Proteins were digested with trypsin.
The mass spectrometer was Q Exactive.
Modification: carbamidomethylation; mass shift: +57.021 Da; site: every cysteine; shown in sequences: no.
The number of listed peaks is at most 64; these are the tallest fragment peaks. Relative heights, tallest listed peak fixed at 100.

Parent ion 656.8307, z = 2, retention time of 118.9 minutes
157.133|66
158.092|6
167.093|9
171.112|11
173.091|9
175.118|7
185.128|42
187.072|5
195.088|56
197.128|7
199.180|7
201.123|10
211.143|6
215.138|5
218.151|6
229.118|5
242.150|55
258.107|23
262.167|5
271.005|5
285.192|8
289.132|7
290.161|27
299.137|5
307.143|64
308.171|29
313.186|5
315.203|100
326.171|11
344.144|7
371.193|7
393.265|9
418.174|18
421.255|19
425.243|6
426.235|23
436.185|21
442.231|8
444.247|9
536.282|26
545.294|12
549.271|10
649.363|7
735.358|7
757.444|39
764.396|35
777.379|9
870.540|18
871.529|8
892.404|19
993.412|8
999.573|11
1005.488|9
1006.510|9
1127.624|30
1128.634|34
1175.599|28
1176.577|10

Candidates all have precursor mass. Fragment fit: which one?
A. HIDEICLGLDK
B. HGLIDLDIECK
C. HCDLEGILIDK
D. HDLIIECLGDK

B - HGLIDLDIECK. Matching the b and y ions to the spectrum gives 1 for A, 14 for B, 1 for C and 1 for D.

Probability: 99%
Fragment annotation: 307.143 -> y(2), 195.088 -> b(2), 764.396 -> b(7), 308.171 -> b(3), 1175.599 -> y(10), 290.161 -> b(3)-H2O, 536.282 -> b(5), 436.185 -> y(3), 892.404 -> y(7), 421.255 -> b(4), 418.174 -> y(3)-H2O, 549.271 -> y(4), 777.379 -> y(6), 1006.510 -> b(9), 1005.488 -> y(8), 167.093 -> a(2), 649.363 -> b(6), 344.144 -> internal-DLD, 289.132 -> y(2)-H2O
Looks chimeric with: ALGAELVLTEPAK, charge 2, m/z 656.38; its peaks: 185.128 -> b(2), 218.151 -> y(2), 242.150 -> b(3), 313.186 -> b(4), 315.203 -> y(3), 442.231 -> b(5), 444.247 -> y(4), 545.294 -> y(5), 757.444 -> y(7), 999.573 -> y(9), 1127.624 -> y(11)